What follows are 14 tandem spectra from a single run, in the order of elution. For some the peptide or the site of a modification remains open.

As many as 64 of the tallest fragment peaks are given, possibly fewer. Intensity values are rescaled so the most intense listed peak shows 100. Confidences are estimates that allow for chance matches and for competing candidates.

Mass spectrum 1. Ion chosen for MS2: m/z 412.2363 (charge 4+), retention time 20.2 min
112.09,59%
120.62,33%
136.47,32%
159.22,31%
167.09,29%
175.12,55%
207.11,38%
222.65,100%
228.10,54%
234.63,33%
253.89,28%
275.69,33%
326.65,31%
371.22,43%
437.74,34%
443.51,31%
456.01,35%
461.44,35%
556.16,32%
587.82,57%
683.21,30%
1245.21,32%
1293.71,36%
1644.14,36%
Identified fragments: no assignments
Putative IDs: no confident match
Neutral mass: 1644.916 Da

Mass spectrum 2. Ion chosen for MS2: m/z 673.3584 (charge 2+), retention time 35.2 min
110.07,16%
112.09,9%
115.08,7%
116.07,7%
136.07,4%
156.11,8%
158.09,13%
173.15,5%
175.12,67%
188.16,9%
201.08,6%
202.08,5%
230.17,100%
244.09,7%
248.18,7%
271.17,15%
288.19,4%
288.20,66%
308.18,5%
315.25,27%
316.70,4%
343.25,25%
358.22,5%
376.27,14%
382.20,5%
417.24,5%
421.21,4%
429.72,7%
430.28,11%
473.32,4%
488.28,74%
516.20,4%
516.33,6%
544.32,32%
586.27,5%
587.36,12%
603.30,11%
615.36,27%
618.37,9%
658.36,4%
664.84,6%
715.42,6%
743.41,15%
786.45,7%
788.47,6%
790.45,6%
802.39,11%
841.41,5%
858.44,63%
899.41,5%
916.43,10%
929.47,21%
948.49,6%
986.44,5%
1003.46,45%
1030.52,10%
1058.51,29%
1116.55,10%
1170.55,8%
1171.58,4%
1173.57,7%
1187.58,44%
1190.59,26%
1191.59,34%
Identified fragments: no assignments
Putative IDs: not identified
Neutral mass: 1344.702 Da

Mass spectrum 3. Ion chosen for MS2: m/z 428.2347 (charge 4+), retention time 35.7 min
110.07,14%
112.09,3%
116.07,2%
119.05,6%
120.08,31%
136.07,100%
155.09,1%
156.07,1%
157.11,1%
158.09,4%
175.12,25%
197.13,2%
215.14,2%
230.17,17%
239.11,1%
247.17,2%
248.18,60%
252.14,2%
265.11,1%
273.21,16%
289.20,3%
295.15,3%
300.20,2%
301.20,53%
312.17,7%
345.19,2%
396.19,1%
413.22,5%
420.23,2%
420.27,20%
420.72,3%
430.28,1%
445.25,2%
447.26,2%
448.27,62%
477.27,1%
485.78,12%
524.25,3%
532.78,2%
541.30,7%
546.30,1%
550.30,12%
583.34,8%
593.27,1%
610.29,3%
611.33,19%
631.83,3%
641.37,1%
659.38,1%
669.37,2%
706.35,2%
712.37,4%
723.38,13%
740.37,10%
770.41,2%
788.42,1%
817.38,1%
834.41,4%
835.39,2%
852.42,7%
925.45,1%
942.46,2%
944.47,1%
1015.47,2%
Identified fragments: no assignments
Putative IDs: unknown
Neutral mass: 1708.910 Da

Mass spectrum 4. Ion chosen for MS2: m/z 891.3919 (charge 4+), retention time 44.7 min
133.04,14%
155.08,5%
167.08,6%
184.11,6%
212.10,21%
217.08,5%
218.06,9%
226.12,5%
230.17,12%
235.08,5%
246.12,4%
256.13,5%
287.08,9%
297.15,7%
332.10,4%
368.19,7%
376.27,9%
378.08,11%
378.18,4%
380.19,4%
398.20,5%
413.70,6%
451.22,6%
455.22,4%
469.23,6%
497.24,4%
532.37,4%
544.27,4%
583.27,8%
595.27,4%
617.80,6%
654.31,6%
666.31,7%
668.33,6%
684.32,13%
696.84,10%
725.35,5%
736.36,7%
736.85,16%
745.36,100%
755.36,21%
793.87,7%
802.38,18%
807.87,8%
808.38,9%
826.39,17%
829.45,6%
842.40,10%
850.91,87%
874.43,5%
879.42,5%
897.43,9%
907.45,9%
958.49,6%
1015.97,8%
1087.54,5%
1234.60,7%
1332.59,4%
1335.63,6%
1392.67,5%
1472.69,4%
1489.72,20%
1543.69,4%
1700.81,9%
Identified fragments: no assignments
Putative IDs: not identified
Neutral mass: 3561.538 Da

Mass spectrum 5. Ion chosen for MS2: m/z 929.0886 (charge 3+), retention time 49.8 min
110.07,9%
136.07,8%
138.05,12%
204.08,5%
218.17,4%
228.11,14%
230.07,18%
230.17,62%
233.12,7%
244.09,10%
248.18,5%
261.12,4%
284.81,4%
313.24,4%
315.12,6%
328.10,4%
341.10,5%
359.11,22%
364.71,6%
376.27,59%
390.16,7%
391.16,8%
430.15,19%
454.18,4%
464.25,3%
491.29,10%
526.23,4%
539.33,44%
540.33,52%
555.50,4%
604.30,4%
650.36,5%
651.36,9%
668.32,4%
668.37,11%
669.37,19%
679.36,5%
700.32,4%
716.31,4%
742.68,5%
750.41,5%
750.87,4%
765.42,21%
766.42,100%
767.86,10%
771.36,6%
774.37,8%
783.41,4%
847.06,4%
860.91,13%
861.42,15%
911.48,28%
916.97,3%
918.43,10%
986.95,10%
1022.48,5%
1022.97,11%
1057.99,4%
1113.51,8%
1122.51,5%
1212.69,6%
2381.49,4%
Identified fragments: no assignments
Putative IDs: not identified
Neutral mass: 2784.244 Da

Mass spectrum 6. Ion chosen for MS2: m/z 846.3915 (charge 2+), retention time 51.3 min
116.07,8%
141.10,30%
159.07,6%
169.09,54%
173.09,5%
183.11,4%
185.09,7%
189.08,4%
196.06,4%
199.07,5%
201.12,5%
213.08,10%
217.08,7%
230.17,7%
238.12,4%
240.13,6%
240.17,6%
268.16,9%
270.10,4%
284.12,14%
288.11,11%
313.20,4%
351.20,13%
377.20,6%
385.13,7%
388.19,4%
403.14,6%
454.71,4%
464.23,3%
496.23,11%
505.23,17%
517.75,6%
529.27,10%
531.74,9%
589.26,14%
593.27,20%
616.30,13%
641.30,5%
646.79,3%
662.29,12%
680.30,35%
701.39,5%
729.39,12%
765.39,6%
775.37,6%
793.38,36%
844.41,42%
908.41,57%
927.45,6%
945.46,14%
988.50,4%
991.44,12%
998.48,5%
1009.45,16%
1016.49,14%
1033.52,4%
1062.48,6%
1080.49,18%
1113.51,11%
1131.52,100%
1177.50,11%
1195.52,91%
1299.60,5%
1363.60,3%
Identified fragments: no assignments
Putative IDs: unassigned
Neutral mass: 1690.768 Da

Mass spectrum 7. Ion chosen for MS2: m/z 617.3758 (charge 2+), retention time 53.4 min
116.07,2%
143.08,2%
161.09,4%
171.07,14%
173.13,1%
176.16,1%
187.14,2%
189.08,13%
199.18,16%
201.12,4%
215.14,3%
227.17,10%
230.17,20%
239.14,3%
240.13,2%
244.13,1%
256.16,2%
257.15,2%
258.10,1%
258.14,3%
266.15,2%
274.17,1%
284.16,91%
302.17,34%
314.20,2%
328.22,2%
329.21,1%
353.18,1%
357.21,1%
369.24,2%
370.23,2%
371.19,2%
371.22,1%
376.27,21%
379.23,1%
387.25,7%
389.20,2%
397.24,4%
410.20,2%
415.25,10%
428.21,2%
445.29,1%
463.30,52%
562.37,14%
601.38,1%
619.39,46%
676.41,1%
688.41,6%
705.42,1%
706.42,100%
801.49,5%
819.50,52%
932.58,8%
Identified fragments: y1 = 376.27, y2 = 463.30, y3 = 562.37, y4 = 619.39, y6 = 819.50, y2-H2O = 445.29, y4-H2O = 601.38, y6-H2O = 801.49, internal TVG-H2O = 240.13, internal GVS = 244.13, internal VGV = 256.16, internal TVG = 258.14, internal TVGV = 357.21, intact tag = 230.17
Putative IDs: {"[TMT6plex]-GQTVGVSK[TMT6plex]": "80%"}
Neutral mass: 1232.737 Da

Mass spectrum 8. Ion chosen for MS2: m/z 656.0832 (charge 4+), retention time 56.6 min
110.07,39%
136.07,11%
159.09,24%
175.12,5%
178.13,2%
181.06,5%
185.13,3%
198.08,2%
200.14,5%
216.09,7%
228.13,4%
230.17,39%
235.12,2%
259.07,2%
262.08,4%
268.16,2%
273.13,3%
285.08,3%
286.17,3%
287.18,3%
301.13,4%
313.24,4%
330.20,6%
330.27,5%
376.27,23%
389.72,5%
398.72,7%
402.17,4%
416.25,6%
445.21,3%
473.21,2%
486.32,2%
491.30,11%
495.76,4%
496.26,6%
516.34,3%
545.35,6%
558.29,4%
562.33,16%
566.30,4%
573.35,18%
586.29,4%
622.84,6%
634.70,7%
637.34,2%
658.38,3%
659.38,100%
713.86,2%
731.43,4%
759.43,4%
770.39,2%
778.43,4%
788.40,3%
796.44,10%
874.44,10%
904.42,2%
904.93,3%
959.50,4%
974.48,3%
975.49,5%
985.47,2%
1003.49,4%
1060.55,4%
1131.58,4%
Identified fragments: no assignments
Putative IDs: no peptide assigned
Neutral mass: 2620.304 Da

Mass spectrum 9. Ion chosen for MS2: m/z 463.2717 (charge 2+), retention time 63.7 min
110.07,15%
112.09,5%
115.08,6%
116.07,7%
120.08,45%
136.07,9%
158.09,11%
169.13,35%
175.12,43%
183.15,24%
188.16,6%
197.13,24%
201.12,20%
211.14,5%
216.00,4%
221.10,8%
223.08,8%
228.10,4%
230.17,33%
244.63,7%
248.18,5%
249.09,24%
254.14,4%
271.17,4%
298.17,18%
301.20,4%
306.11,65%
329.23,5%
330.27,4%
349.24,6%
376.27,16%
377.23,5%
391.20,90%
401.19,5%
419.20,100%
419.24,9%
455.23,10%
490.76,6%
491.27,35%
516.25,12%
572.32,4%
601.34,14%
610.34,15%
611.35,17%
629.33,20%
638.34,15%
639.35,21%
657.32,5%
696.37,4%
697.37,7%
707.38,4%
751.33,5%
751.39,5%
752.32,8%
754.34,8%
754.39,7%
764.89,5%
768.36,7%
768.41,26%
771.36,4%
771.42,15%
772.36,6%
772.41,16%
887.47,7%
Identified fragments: no assignments
Putative IDs: no confident match
Neutral mass: 924.529 Da

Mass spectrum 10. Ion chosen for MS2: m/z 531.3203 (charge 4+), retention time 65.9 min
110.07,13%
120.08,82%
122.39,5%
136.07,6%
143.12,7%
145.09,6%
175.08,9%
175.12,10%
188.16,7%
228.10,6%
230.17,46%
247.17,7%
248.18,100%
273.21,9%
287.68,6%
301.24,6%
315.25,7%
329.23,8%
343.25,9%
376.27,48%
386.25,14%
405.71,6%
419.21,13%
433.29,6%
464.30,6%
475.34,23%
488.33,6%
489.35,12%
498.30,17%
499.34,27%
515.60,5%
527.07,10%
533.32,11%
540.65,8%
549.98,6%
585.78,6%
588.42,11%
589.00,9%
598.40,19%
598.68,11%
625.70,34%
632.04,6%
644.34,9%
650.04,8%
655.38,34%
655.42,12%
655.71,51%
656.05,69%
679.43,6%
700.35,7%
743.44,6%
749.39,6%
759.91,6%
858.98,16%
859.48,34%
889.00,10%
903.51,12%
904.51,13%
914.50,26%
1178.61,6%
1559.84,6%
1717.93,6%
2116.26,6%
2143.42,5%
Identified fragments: no assignments
Putative IDs: unknown
Neutral mass: 2121.252 Da

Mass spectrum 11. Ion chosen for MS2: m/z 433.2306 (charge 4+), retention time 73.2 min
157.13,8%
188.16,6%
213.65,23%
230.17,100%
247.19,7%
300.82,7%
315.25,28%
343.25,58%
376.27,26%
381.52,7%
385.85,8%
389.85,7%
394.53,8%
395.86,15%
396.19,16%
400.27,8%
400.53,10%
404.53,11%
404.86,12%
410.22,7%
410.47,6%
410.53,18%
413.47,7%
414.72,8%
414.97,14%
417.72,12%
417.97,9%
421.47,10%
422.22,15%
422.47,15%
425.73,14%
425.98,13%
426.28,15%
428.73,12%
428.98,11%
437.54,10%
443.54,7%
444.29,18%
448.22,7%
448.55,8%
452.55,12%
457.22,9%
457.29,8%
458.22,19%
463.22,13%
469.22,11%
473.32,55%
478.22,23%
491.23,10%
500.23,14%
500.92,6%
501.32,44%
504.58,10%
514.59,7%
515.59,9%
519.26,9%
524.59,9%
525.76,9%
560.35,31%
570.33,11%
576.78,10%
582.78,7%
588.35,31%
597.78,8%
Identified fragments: no assignments
Putative IDs: no confident match
Neutral mass: 1728.893 Da

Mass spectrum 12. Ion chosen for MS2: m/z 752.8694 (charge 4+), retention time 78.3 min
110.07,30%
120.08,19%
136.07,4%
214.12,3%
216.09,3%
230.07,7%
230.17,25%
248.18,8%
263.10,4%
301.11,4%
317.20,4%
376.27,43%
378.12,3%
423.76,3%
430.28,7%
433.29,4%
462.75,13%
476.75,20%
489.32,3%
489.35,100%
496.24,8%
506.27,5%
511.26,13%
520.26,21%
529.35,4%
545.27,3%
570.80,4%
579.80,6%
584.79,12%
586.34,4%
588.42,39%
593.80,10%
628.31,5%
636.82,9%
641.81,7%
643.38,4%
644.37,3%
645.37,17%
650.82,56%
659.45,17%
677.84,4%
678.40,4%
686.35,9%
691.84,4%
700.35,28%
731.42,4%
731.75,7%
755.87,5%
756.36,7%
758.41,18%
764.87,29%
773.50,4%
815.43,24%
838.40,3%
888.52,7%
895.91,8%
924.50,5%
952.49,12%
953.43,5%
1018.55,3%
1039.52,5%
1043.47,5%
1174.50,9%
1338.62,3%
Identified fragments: no assignments
Putative IDs: unidentified
Neutral mass: 3007.448 Da

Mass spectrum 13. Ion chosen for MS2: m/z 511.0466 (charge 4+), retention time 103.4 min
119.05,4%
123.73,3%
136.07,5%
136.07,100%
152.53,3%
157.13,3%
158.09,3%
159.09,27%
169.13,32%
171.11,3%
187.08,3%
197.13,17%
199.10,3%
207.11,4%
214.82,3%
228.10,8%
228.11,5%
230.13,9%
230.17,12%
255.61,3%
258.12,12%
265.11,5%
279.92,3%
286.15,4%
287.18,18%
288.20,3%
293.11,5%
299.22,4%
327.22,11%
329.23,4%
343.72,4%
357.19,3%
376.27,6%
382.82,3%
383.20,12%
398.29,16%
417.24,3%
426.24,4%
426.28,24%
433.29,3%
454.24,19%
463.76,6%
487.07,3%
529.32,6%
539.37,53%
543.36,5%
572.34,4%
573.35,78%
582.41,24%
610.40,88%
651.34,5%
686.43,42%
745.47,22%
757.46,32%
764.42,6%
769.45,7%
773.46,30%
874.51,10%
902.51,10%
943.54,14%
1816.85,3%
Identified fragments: no assignments
Putative IDs: no reliable match
Neutral mass: 2040.157 Da

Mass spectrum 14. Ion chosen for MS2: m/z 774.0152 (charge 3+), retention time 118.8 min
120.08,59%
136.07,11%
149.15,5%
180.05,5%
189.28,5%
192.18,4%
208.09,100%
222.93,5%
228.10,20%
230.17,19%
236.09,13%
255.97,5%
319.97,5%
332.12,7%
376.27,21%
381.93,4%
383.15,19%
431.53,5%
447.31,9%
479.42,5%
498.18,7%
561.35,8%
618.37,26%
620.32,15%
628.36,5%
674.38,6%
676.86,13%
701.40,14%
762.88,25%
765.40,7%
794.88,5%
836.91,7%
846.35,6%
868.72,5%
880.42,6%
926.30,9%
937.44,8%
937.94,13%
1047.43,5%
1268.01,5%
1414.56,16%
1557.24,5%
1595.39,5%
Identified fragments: no assignments
Putative IDs: no reliable match
Neutral mass: 2319.024 Da

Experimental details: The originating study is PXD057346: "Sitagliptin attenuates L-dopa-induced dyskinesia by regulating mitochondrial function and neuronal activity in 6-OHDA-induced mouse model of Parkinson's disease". The sample originates from Mus musculus. Striatal proteins digested on S-Trap with trypsin/LysC, TMT 11-plex labelled, pooled, high-pH reversed-phase fractionated into 24 fractions; nanoLC on C18 with Orbitrap Exploris 240 plus FAIMS Pro (CV -45/-60), HCD MS/MS. Sample details: run type: fraction series; material: striatum; mixed conditions: vehicle + L-dopa and sitagliptin + L-dopa; fraction: fraction 01. Protein cleavage by trypsin. Instrument: Orbitrap Exploris 240; fragmentation: HCD.